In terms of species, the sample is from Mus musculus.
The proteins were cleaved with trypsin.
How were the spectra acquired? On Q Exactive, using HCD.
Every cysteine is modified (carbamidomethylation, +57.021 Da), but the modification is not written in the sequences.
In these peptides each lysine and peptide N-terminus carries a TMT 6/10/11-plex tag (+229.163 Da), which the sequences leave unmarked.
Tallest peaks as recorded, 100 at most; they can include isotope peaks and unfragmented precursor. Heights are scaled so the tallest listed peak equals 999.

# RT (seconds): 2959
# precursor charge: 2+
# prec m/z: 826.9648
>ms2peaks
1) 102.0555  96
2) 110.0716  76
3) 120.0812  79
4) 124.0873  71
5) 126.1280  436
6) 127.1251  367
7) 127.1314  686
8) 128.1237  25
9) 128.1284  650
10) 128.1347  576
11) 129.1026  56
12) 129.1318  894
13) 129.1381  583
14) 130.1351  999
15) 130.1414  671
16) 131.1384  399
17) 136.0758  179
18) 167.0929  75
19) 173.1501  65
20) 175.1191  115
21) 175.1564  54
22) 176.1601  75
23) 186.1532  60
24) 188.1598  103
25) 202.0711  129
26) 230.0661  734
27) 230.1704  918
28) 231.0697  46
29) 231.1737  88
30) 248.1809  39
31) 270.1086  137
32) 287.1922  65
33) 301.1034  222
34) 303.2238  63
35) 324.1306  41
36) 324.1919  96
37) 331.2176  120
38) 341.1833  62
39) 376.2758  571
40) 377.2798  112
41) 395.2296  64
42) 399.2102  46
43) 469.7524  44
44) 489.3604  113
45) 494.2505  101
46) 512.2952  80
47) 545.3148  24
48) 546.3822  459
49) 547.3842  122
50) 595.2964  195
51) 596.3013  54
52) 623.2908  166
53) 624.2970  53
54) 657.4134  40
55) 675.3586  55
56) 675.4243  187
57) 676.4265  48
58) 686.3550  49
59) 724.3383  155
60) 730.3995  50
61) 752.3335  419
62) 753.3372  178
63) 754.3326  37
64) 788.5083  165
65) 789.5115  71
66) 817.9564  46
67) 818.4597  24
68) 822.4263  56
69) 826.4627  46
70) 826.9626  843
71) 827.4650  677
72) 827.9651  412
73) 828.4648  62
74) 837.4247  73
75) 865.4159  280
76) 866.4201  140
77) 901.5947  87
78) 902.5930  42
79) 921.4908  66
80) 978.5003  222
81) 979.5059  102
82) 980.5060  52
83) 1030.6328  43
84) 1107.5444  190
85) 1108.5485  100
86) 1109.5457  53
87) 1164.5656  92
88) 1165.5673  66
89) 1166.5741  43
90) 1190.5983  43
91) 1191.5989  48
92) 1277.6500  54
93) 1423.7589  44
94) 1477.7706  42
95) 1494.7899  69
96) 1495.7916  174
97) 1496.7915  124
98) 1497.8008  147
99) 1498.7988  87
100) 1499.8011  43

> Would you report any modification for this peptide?
Yes, dioxidation on M2.

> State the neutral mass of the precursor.
The value is 1651.915 Da, the product of (m/z − 1.00728) and 2.

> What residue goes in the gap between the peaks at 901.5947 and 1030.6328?
The gap is 129.0381, which matches glutamate (E), residue mass 129.0426.

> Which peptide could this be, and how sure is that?
TM(+31.99)EEILEGLK (90%)

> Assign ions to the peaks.
102.0555 = immonium E, 126.1280 = tag reporter, 127.1251 = tag reporter, 127.1314 = tag reporter, 128.1237 = tag reporter, 128.1284 = tag reporter, 128.1347 = tag reporter, 129.1318 = tag reporter, 129.1381 = tag reporter, 130.1351 = tag reporter, 130.1414 = tag reporter, 131.1384 = tag reporter, 230.1704 = tag ion, 231.1737 = tag ion isotope, 303.2238 = a_1, 331.2176 = b_1, 376.2758 = y_1, 377.2798 = y_1 isotope, 489.3604 = y_2, 494.2505 = b_2, 546.3822 = y_3, 547.3842 = y_3 isotope, 595.2964 = a_3, 596.3013 = a_3 isotope, 623.2908 = b_3, 624.2970 = b_3 isotope, 657.4134 = y_4-H2O, 675.4243 = y_4, 676.4265 = y_4 isotope, 724.3383 = a_4, 752.3335 = b_4, 753.3372 = b_4 isotope, 788.5083 = y_5, 789.5115 = y_5 isotope, 817.9564 = p-H2O^2+, 818.4597 = p-H2O^2+ isotope, 826.9626 = p^2+, 827.4650 = p^2+ isotope, 827.9651 = p^2+ 2nd isotope, 828.4648 = p^2+ 3rd isotope, 837.4247 = a_5, 865.4159 = b_5, 866.4201 = b_5 isotope, 901.5947 = y_6, 902.5930 = y_6 isotope, 978.5003 = b_6, 979.5059 = b_6 isotope, 980.5060 = b_6 2nd isotope, 1030.6328 = y_7, 1107.5444 = b_7, 1108.5485 = b_7 isotope, 1109.5457 = b_7 2nd isotope, 1164.5656 = b_8, 1165.5673 = b_8 isotope, 1166.5741 = b_8 2nd isotope, 1277.6500 = b_9

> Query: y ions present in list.
y1, y2, y3, y4, y5, y6 and y7.

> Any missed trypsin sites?
Missed cleavages: none.

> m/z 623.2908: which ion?
The ion b_3 gives the peak at m/z 623.2908; it corresponds to the first 3 residues (TME), charge 1+.

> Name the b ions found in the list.
b1, b2, b3, b4, b5, b6, b7, b8 and b9.